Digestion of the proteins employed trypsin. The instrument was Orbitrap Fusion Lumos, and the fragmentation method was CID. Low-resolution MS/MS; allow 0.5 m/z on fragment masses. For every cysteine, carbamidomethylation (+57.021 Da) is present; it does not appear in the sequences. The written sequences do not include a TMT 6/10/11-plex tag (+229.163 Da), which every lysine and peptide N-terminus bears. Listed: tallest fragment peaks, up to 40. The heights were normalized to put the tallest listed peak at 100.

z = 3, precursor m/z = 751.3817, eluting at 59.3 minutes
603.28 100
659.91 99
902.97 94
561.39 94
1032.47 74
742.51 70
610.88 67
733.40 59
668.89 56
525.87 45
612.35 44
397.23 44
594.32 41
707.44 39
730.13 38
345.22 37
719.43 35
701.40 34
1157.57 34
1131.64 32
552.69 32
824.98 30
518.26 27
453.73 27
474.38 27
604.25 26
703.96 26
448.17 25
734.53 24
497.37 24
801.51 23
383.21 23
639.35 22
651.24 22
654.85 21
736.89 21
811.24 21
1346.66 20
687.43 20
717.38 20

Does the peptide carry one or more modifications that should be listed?
None.

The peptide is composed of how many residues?
Residue count: 20.

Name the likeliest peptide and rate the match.
SQGGPHLSGAVGEEIRPSMN
Posterior probability: 99%
Other contenders: none in contention

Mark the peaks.
603.28 (y(18)^3); 902.97 (b(16)^2); 561.39 (b(10)^2); 1032.47 (y(9)); 610.88 (b(11)^2); 525.87 (b(9)^2); 397.23 (b(6)^2); 707.44 (b(19)^3); 730.13 (y(14)^2); 1131.64 (y(10)); 824.98 (b(15)^2); 453.73 (b(7)^2); 474.38 (a(3)); 703.96 (b(13)^2); 448.17 (y(4)); 497.37 (b(8)^2); 639.35 (b(12)^2 or b(5)-NH3); 1346.66 (y(13)); 717.38 (y(6))

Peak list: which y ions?
y4, y6, y9, y10, y13, y14 and y18.

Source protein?
GRB2-related adapter protein 2 (GRAP2, O75791), residues 164 to 183.

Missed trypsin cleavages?
Zero missed sites.